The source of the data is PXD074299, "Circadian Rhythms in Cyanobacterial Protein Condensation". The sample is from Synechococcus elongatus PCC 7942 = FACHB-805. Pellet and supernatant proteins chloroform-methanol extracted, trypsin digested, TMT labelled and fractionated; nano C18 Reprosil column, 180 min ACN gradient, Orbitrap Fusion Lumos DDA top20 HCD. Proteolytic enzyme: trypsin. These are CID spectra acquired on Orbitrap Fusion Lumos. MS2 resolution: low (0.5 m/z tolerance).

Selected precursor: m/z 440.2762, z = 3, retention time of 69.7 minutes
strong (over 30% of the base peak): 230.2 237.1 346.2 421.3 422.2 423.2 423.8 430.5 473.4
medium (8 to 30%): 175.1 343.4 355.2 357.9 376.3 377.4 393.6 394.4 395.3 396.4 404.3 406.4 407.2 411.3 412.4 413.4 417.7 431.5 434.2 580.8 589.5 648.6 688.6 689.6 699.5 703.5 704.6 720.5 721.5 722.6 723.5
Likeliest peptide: [TMT6plex]-IVEQFPK[TMT6plex] (fairly high)
Formula: C57[13C]8H105N11[15N]2O15 | Theoretical neutral mass: 1317.8062 Da | Error: +0.4 ppm | Share of listed intensity explained: 15% | Backbone bonds with an ion: 4 of 6 | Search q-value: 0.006 | Precursor neutral mass: 1317.807 Da
Peaks accounted for:
376.3 y_1
473.4 y_2
343.4 b_1
699.5 b_4
423.8 b_5^2+